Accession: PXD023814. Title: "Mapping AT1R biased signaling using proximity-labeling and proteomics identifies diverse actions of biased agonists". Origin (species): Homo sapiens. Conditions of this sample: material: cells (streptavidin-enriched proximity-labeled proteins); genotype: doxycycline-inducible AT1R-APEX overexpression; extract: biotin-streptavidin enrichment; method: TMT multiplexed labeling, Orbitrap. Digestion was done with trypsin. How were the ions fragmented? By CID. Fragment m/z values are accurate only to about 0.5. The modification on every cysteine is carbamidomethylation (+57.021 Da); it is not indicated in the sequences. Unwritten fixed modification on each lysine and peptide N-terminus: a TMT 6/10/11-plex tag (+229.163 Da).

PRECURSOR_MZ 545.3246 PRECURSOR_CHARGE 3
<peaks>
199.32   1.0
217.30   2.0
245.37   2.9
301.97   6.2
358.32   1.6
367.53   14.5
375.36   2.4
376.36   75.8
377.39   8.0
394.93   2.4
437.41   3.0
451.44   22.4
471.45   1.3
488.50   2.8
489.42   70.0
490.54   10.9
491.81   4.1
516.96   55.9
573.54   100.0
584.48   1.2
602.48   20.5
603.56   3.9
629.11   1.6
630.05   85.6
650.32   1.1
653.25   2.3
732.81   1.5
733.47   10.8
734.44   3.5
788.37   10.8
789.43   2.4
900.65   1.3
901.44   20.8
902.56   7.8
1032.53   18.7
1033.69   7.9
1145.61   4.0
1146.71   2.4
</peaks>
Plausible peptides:
* FLLGDGSPEIK - high, 95%
Modifications: only the fixed ones | Chemical formula: C70[13C]8H126N14[15N]2O21 | Precursor mass error: +1.7 ppm | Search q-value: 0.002 | Neutral mass: 1632.952 Da | Order not shown by the fragments: F1-E9
What each peak is:
ion	m/z
y2 2+	245.37
y1	376.36
b7-H2O 2+	451.44
y2	489.42
b9	1145.61
b9 13C	1146.71